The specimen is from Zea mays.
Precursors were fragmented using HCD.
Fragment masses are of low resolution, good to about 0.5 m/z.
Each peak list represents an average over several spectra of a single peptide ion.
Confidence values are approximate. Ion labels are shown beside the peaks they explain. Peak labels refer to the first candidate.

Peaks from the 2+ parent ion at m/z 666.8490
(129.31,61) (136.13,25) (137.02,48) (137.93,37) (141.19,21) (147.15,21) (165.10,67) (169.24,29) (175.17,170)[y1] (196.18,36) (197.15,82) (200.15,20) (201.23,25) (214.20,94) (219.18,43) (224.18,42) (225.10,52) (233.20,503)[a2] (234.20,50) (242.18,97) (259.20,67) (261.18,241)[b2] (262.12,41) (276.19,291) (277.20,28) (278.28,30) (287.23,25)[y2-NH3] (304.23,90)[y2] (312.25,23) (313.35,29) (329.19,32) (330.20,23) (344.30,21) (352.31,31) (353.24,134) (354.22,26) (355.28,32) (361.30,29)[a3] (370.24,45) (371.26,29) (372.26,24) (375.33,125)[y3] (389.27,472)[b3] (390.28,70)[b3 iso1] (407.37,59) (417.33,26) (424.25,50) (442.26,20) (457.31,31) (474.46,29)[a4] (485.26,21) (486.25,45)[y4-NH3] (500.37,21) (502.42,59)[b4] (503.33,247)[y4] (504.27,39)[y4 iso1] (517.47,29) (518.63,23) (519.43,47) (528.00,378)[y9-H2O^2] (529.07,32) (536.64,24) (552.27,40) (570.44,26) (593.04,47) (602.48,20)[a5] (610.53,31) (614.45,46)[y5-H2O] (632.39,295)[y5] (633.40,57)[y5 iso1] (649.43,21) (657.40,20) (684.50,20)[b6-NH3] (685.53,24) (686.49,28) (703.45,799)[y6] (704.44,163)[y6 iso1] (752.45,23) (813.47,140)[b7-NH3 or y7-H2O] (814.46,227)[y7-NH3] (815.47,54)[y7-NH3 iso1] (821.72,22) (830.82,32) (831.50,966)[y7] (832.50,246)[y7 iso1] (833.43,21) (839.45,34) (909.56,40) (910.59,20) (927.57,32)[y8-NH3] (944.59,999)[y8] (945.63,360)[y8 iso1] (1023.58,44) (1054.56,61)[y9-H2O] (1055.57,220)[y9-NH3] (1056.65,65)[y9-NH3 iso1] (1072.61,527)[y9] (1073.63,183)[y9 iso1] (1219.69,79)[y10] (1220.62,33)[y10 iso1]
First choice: IFQLQAEQAER
ID confidence: 0.99
Modifications: none; Calculated monoisotopic mass: 1331.6834 Da; Bonds covered: 10 of 10; Residues whose order the peaks leave open: none